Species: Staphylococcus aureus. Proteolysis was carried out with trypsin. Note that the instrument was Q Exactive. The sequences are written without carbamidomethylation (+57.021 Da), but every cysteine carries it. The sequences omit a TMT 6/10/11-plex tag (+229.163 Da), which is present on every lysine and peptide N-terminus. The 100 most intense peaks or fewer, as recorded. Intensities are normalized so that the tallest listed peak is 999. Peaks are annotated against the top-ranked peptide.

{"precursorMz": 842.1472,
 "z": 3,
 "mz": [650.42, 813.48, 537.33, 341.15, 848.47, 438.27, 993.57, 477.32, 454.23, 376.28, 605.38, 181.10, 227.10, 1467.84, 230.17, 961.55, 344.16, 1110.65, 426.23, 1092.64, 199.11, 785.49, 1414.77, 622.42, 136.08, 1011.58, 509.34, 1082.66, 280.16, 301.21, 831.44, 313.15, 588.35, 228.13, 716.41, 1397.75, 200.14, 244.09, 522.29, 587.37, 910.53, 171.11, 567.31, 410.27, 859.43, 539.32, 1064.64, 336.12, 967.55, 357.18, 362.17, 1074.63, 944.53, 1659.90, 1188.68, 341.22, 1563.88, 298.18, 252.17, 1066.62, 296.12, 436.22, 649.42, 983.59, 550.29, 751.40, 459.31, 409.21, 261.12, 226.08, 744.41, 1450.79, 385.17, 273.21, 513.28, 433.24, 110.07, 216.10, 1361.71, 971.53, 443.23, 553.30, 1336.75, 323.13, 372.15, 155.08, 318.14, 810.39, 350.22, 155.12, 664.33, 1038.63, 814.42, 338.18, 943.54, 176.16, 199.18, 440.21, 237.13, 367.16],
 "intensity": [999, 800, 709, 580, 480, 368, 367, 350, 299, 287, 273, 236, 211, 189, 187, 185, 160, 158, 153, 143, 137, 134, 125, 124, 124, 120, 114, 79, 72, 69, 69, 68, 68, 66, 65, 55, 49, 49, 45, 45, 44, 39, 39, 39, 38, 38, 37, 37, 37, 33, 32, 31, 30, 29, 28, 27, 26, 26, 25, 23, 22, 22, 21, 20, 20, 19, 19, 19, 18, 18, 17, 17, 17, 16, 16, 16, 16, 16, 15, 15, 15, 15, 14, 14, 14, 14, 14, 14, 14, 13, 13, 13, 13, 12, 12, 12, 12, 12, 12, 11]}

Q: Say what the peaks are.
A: immonium H (110.07); immonium Y (136.08); internal PT-CO (171.11); internal PT-H2O (181.10); internal PT (199.11); internal NL-CO (200.14); internal EN-CO (216.10); internal EN-H2O (226.08); internal PE (227.10); internal NL (228.13); tag ion (230.17); internal HV (237.13); internal EN (244.09); internal YP (261.12); a1 (273.21); internal PTV-H2O (280.16); internal PTV (298.18); b1 (301.21); internal PEN-H2O (323.13); internal PEN (341.15); internal NLI (341.22); internal YPT-H2O (344.16); internal HVI (350.22); internal ENL (357.18); internal YPT (362.17); internal NEQ (372.15); y1 (376.28); a2 (410.27); b2 (438.27); internal VPEN (440.21); internal PENL (454.23); y2-H2O (459.31); y2 (477.32); a3 (509.34); internal HVIY (513.28); b3 (537.33); internal PENLI (567.31); y3-H2O (587.37); y3-NH3 (588.35); y3 (605.38); a4 (622.42); b4 (650.42); y4-H2O (716.41); a5 (785.49); b5 (813.48); y5-NH3 (831.44); y5 (848.47); b6 (910.53); y6-H2O (943.54); y6-NH3 (944.53); y6 (961.55); a7 (983.59); b7-H2O (993.57); b7 (1011.58); y7 (1074.63); a8 (1082.66); b8-H2O (1092.64); b8 (1110.65); y8 (1188.68); b10 (1336.75); y10-NH3 (1397.75); y10 (1414.77); b11 (1450.79); b12 (1563.88)

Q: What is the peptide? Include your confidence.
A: AHVIYPTVPENLINEQTK [very high]

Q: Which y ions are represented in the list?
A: y1, y2, y3, y5, y6, y7, y8 and y10.

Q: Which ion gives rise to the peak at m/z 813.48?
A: m/z 813.48 is identified as b5, representing the first 5 residues (AHVIY), charge 1+.

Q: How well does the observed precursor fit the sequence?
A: The calculated value is m/z 842.1440, and the resulting error is +3.8 ppm.

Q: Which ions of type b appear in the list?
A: b1, b2, b3, b4, b5, b6, b7, b8, b10, b11 and b12.